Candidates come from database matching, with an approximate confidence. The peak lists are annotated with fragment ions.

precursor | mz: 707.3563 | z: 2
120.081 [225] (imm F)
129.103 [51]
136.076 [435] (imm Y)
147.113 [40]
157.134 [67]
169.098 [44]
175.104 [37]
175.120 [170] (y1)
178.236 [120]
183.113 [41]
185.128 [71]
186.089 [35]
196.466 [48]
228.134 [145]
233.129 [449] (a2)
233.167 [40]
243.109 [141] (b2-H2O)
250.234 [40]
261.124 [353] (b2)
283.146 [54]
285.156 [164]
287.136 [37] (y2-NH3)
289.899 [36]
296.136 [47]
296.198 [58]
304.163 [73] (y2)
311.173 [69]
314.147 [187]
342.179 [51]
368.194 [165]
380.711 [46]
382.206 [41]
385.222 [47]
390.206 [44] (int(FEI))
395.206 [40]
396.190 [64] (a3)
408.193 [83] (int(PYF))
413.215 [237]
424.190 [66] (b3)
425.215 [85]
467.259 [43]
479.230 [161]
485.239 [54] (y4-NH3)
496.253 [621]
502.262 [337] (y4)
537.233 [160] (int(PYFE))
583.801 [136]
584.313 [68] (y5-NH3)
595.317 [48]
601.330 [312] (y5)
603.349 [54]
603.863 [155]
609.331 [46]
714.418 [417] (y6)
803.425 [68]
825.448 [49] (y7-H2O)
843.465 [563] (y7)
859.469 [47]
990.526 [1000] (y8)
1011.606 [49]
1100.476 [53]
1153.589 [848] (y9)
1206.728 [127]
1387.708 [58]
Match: YPYFEIVPTER
Confidence in the match: confident, 99%
Also possible: n/a
Modified residues: none; Precursor mass error: +0.3 ppm; Matched intensity: 61%; Bonds covered: 8 of 10; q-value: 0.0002; Organism: Trichoplusia ni; Measured neutral mass: 1412.698 Da; Order not fixed by the main ion series: Y1-P2, P8-T9

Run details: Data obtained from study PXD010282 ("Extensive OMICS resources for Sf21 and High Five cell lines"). Species listed for the study: Spodoptera frugiperda and Trichoplusia ni. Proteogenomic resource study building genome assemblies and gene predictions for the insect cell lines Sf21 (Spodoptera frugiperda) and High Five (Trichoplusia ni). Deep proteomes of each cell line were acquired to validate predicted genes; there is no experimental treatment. Conditions of this sample: strain: High Five; material: cells; extract: tryptic peptides, high pH reversed-phase prefractionated; method: MaxQuant Andromeda peak list, HCD FTMS. Digest: trypsin. Where isotope peaks gave a fragment's charge, it was converted to its singly charged m/z.